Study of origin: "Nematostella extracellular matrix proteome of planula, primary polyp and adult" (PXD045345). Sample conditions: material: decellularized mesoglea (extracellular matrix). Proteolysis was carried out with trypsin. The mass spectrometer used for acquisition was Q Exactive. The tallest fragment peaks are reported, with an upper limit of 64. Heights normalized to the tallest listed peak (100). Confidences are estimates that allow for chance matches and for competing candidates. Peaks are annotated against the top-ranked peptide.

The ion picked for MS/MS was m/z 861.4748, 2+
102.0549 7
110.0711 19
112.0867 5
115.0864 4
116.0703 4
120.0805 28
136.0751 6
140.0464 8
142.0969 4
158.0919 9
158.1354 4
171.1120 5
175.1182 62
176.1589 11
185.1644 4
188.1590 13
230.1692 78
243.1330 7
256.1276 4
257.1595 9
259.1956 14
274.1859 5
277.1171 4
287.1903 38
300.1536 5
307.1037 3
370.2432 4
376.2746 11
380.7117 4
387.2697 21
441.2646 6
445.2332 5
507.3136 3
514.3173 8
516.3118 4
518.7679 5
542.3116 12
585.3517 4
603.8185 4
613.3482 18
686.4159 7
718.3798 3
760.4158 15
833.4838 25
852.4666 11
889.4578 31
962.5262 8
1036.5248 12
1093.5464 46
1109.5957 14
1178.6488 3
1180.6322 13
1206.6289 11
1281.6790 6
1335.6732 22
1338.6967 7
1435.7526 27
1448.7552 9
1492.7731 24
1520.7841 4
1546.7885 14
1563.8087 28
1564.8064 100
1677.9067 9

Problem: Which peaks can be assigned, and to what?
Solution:
mz,ion
175.1182,y1
274.1859,y2
387.2697,y3
516.3118,y4
686.4159,y6
833.4838,y7
962.5262,y8
1109.5957,y9
1180.6322,y10
1281.6790,y11
1338.6967,y12
1435.7526,y13
718.3798,y13^2+
287.1903,b1
441.2646,b3
542.3116,b4
613.3482,b5
760.4158,b6
889.4578,b7
1036.5248,b8
1093.5464,b9
1206.6289,b10
1335.6732,b11
1448.7552,b12
158.0919,y1-17
257.1595,y2-17
370.2432,y3-17
259.1956,a1
514.3173,a4
585.3517,a5
852.4666,prec-18^2+
171.1120,int. GI
243.1330,int. IE
256.1276,int. PGT
277.1171,int. FE
300.1536,int. GIE
102.0549,E immonium
112.0867,R-17 immonium
120.0805,F immonium
230.1692,whole tag

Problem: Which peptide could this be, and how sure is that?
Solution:
- (tmt)-GPGTAFEFGIELVR - near certain

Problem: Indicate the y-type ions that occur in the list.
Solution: y1, y2, y3, y4, y6, y7, y8, y9, y10, y11, y12 and y13.

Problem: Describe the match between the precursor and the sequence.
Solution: Compared with the calculated m/z (861.4748), the error amounts to 0.0 ppm.

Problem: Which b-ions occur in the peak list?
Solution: b1, b3, b4, b5, b6, b7, b8, b9, b10, b11 and b12.